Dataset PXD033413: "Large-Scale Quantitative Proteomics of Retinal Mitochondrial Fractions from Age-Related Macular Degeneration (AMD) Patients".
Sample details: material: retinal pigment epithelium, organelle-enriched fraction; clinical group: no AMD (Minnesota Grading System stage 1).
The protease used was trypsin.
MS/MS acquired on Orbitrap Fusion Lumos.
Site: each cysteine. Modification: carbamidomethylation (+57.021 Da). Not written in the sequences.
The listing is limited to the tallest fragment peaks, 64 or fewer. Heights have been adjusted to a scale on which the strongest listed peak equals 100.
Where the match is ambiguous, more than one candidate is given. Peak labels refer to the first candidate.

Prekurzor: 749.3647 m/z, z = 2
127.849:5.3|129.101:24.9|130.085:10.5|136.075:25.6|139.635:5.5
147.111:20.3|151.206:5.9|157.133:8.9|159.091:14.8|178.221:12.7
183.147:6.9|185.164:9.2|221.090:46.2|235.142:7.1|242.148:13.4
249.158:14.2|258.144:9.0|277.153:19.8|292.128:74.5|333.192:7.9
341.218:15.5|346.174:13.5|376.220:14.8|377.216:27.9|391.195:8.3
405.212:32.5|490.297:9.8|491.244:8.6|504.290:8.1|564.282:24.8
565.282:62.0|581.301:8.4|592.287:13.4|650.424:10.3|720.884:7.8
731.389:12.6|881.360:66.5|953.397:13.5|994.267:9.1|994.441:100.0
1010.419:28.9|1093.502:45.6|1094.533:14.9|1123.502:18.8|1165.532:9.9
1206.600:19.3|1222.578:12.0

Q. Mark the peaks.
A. 147.111 y1, 491.244 y4, 592.287 y5, 881.360 y7, 994.441 y8, 1093.502 y9, 1206.600 y10, 221.090 b2, 292.128 b3, 405.212 b4, 504.290 b5, 1094.533 b10, 129.101 y1-H2O, 130.085 y1-NH3, 258.144 y2-NH3, 377.216 a4, 242.148 internal-GAL, 341.218 internal-GALV, 136.075 immonium Y

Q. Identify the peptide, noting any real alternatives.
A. YGALVICETSEQK
Match confidence: 99%
Lower-ranked matches: none found

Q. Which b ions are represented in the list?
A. b2, b3, b4, b5 and b10.